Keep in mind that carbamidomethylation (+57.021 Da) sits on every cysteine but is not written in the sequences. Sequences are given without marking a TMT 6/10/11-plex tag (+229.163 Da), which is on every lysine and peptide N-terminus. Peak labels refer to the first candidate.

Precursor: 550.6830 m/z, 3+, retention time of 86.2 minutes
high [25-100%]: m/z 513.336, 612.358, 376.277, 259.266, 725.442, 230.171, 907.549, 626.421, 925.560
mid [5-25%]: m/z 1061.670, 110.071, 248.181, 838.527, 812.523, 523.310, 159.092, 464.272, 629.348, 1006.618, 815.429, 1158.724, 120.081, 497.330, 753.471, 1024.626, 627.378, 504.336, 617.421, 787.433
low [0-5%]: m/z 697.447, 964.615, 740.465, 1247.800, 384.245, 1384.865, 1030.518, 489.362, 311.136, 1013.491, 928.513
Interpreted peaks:
  110.071 imm(H)
  230.171 whole tag
  376.277 y1
  384.245 b2
  497.330 b3
  513.336 y2
  612.358 b4
  626.421 y3
  697.447 a5
  725.442 b5
  812.523 y5
  838.527 b6
  907.549 b7-H2O
  925.560 b7
  1006.618 b8-H2O
  1024.626 b8
Ranking:
1. PGIDILSVIHK (confident, 99%)
Modifications: only the fixed ones
Elemental formula: C71[13C]8H134N16[15N]2O19
Theoretical neutral mass: 1649.0282 Da
Intensity explained: 69%
Cleavages seen: 9 of 10
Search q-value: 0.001
Protein match: Ribonuclease R (rnr, O32231)
Residues: 208-218
Species: Bacillus subtilis
Cleavage: one end was not made by the enzyme
Residues the ladder does not order: P1-G2

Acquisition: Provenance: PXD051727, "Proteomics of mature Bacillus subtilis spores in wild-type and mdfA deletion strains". The sample was sourced from Bacillus subtilis PY79. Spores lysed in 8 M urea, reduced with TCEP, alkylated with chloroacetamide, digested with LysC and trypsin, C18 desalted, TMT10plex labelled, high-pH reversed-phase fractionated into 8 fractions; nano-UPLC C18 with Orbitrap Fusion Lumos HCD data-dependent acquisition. Sample conditions: strain: PY79; material: mature spores; extract: high pH reversed-phase peptide fraction; fraction: 7. Protein digestion was performed with trypsin.